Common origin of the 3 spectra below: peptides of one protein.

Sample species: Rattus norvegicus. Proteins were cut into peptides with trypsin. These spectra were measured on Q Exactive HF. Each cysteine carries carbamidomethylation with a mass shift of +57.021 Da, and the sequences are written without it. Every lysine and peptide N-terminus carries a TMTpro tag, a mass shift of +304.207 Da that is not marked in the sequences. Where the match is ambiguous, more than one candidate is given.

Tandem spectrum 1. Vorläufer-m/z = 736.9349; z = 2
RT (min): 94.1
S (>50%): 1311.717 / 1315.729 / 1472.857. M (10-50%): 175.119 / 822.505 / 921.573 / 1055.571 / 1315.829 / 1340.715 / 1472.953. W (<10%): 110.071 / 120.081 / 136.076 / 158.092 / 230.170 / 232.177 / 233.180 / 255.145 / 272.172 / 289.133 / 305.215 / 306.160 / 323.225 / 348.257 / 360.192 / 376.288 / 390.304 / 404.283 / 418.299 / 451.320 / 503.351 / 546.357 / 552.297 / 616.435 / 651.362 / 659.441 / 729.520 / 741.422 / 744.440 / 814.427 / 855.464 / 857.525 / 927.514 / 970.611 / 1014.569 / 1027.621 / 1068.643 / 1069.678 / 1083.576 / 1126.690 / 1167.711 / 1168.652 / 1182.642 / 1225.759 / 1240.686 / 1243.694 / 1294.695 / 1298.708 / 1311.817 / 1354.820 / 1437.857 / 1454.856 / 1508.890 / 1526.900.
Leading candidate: LQLYVFVMR (0.99)
Peaks accounted for: 1472.857 prec; 822.505 b4; 175.119 y1; 1055.571 y8; 921.573 b5; 659.441 b3; 120.081 immonium F; 136.076 immonium Y; 418.299 b1; 305.215 intact tag; 546.357 b2; 1068.643 b6; 927.514 y7; 814.427 y6; 390.304 a1; 289.133 y2-NH3; 552.297 y4; 651.362 y5; 1167.711 b7; 158.092 y1-NH3; 306.160 y2

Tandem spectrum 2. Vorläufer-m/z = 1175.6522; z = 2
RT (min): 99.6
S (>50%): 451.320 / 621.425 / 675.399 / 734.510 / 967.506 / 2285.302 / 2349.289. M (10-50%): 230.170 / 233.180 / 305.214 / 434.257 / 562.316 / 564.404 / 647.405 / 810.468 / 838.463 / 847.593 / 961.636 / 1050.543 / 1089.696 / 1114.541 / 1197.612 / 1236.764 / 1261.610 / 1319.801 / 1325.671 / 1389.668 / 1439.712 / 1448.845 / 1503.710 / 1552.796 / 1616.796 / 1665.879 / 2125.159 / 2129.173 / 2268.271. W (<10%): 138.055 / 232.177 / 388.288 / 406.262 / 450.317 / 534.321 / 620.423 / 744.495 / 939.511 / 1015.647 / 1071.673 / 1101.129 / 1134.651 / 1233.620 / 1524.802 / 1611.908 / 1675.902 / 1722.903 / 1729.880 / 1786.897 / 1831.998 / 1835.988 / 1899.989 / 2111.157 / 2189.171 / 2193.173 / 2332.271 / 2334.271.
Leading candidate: EQLYEM[+15.9949]FQNILGIK (0.99)
Peaks accounted for: 621.425 y3; 451.320 y1; 734.510 y4; 967.506 b5; 675.399 b3; 838.463 b4; 562.316 b2; 434.257 b1; 1552.796 b10-CH4SO; 1050.543 b6-CH4SO; 1439.712 b9-CH4SO; 1114.541 b6; 961.636 y6; 1616.796 b10; 564.404 y2; 1503.710 b9; 847.593 y5; 1325.671 b8-CH4SO; 1665.879 b11-CH4SO; 810.468 a4; 647.405 a3; 305.214 intact tag; 1236.764 y8; 1261.610 b7; 1197.612 b7-CH4SO; 1089.696 y7; 1319.801 y9-CH4SO; 1389.668 b8; 1448.845 y10-CH4SO; 1611.908 y11-CH4SO; 1835.988 b13-CH4SO; 1722.903 b12-CH4SO; 939.511 a5; 1729.880 b11; 406.262 a1; 534.321 a2; 1899.989 b13; 1786.897 b12; 1233.620 a7; 1675.902 y11

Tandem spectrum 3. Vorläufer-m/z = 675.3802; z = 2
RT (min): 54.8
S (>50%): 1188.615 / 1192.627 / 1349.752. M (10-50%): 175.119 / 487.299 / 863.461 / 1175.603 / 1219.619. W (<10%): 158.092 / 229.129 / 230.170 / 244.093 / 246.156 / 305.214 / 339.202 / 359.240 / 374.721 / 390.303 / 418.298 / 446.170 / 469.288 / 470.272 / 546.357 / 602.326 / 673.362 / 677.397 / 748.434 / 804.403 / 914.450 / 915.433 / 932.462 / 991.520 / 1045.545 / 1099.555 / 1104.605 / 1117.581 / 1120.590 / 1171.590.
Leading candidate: LQMADQIAR (0.99)
Peaks accounted for: 1349.752 prec; 487.299 y4; 863.461 b5; 175.119 y1; 991.520 b6; 932.462 y8; 418.298 b1; 546.357 b2; 677.397 b3; 748.434 b4; 804.403 y7; 305.214 intact tag; 390.303 a1; 469.288 y4-H2O; 229.129 y2-NH3; 673.362 y6; 158.092 y1-NH3; 246.156 y2; 915.433 y8-NH3; 470.272 y4-NH3; 446.170 int. QMAD; 1104.605 b7; 602.326 y5; 914.450 y8-H2O; 359.240 y3

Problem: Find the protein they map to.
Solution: Calcium-dependent secretion activator 1 (Cadps, Q62717).

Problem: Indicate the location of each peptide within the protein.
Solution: LQLYVFVMR (117-125), EQLYEMFQNILGIK (269-282), LQMADQIAR (313-321).

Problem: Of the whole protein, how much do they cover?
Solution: In residues: 32 of 1289, or 2%.